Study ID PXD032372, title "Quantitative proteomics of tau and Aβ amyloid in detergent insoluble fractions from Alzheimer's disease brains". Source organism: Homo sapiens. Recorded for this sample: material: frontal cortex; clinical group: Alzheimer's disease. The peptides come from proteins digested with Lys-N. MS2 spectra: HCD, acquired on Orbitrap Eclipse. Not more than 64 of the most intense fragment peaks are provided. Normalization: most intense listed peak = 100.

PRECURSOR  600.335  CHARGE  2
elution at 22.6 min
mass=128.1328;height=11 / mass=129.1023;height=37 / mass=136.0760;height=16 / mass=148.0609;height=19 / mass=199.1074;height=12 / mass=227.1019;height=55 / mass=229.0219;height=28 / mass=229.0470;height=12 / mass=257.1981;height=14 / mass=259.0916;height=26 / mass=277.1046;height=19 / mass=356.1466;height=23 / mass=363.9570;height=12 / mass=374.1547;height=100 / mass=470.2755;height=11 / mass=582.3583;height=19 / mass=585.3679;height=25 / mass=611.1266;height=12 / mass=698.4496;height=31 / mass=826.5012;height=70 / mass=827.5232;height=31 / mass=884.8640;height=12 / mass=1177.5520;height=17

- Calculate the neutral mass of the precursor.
  Take the m/z, subtract 1.00728, multiply what remains by 2, and you get 1198.655 Da.

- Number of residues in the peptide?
  Residues: 10.

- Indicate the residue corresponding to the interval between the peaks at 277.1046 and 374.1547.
  It works out to 97.0501, which fits proline (P) (residue mass 97.0528).

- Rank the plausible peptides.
  #1 KKTQVLQPEE, confident

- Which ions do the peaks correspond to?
  374.1547 (y3); 826.5012 (b7); 227.1019 (internal-PE); 698.4496 (b6); 259.0916 (y2-H2O); 585.3679 (b5); 356.1466 (y3-H2O); 148.0609 (y1); 277.1046 (y2); 257.1981 (b2); 199.1074 (internal-PE-CO)

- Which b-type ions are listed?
  b2, b5, b6 and b7.

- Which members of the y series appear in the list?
  y1, y2 and y3.

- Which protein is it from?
  Mitochondrial inner membrane m-AAA protease component AFG3L2 (AFG3L2, Q9Y4W6), residues 558 to 567.

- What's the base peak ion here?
  Ion: y3. m/z: 374.1547. Corresponds to the last 3 residues (PEE), charge 1+.